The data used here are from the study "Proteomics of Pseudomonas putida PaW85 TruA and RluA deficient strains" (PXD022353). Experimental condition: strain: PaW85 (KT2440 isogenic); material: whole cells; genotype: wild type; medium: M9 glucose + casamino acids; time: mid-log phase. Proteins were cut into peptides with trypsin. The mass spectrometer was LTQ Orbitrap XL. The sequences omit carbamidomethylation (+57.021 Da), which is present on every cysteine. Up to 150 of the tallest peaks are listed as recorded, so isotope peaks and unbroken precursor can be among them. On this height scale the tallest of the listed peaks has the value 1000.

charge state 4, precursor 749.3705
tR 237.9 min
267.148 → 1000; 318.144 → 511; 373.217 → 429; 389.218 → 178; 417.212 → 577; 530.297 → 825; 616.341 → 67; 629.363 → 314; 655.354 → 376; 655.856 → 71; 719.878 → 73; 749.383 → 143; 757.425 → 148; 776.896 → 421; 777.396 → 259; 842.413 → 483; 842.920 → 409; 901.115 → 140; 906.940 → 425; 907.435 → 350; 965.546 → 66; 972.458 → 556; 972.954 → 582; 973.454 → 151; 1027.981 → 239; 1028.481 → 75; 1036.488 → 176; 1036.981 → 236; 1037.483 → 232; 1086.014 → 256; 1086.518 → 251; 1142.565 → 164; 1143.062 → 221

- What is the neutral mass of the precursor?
  It is 2993.453 Da, since (m/z − 1.00728) × 4 gives that value.

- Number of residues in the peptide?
  Number of residues: 25.

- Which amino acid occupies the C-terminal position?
  That is arginine (R).

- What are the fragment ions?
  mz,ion
373.217,y3+
616.341,y5+
965.546,y8+
655.354,y11++
719.878,y12++
776.896,y13++
842.413,y14++
906.940,y15++
972.458,y16++
1036.488,y17++
1086.014,y18++
1142.565,y19++
1027.981,y17-NH3++
267.148,a2+
318.144,int(PGY)
417.212,int(PGYV)
530.297,int(PGYVL)
629.363,int(PGYVLV)
655.856,y11++ isotope
777.396,y13++ isotope
842.920,y14++ isotope
907.435,y15++ isotope
972.954,y16++ isotope
973.454,y16++ 2nd isotope
1028.481,y17-NH3++ isotope
1036.981,y17++ isotope
1037.483,y17++ 2nd isotope
1086.518,y18++ isotope
1143.062,y19++ isotope

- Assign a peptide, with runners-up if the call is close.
  FFPGYVLVQMEMNEGTWHLVKDTPR (secure, 99%)